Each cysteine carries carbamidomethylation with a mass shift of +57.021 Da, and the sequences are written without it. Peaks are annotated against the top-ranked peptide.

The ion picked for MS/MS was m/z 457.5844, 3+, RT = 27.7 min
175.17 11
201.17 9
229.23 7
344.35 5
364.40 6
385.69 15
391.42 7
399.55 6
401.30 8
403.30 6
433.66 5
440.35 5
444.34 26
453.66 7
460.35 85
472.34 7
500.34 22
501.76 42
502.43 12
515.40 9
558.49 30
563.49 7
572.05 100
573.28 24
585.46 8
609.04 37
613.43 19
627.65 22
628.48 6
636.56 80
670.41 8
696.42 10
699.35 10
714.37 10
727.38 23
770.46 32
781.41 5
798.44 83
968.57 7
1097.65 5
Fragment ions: y10 2+ at 572.05; y4 at 460.35; b7 at 798.44; y11 2+ at 636.56; b6 at 727.38; b5 at 613.43; y1 at 175.17; y9 2+ at 515.40; a2 at 201.17; a5 at 585.46; b9 at 968.57; b2 at 229.23; b6 2+ at 364.40; y3 at 403.30; b7-NH3 at 781.41
Proposed peptide: VEIRDNAIGLDR [0.99]
Modifications: none; Calculated mass: 1369.7314 Da; Error: -0.0 ppm; Matched intensity: 56%; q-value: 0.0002; Neutral mass: 1369.731 Da; Order not fixed by the main ion series: R4-D5, L10-D11

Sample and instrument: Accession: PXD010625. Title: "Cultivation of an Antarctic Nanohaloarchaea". The study cultivates the Antarctic nanohaloarchaeon Candidatus Nanohaloarchaeum antarcticus and shows it depends on the haloarchaeal host Halorubrum lacusprofundi. Proteomics of an enrichment co-culture rich in the nanohaloarchaeon assessed its metabolic pathways and the very large SPEARE protein. Protein from one culture was separated by gel electrophoresis into molecular-weight slices, and each slice was analysed. Cell pellet bead-beaten in RIPA buffer; proteins separated on 3-8% Tris-acetate gel, silver-stained, sliced by size range, reduced, alkylated, trypsin-digested in gel; nanoLC-MS/MS on Orbitrap Fusion Lumos. Sample conditions: run type: fraction series; organism: Candidatus Nanohaloarchaeum antarcticus with Halorubrum lacusprofundi (enrichment co-culture); material: cells (whole cell protein extract); extract: SDS-PAGE gel slice, in-gel trypsin digest; fraction: gel slice 52-95 kDa. Protease for the digest: trypsin. The instrument used was Orbitrap Fusion Lumos. The fragment scans are low resolution (about ±0.5 m/z).